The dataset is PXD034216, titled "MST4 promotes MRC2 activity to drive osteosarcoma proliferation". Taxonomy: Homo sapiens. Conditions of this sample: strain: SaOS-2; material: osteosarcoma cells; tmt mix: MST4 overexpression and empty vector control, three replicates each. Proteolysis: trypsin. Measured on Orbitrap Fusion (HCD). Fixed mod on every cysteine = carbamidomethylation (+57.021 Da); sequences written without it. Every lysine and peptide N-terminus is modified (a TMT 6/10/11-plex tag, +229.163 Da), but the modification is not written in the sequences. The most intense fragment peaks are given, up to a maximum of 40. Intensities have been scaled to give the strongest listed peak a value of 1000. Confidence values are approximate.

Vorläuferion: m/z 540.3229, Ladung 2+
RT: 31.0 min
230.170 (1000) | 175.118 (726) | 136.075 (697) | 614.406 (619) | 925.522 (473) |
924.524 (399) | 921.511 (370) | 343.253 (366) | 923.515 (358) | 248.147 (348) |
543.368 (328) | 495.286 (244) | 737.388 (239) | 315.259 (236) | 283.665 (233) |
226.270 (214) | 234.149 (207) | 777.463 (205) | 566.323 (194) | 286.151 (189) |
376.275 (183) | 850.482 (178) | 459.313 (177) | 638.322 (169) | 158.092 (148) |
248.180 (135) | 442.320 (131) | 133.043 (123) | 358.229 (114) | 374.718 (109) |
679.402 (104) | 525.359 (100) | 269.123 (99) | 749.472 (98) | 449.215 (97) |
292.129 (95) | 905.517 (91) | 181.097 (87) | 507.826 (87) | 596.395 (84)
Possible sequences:
1. LVTAYQR (confidence 0.99)
Theoretical neutral mass: 1078.6338 Da
Precursor mass error: -2.3 ppm
Explained intensity: 56%
Bonds covered: 6 of 6
From protein: Chromodomain-helicase-DNA-binding protein 8 (CHD8, Q9HCK8)
Organism: Homo sapiens
Observed mass: 1078.631 Da
Order taken from the database: none
Ion assignments: 175.12 = y1, 638.32 = y5, 737.39 = y6, 343.25 = b1, 442.32 = b2, 543.37 = b3, 614.41 = b4, 777.46 = b5, 905.52 = b6, 158.09 = y1-17, 286.15 = y2-17, 449.22 = y3-17, 525.36 = b3-18, 596.40 = b4-18, 315.26 = a1, 749.47 = a5, 292.13 = int. YQ, 136.08 = immonium Y, 230.17 = whole tag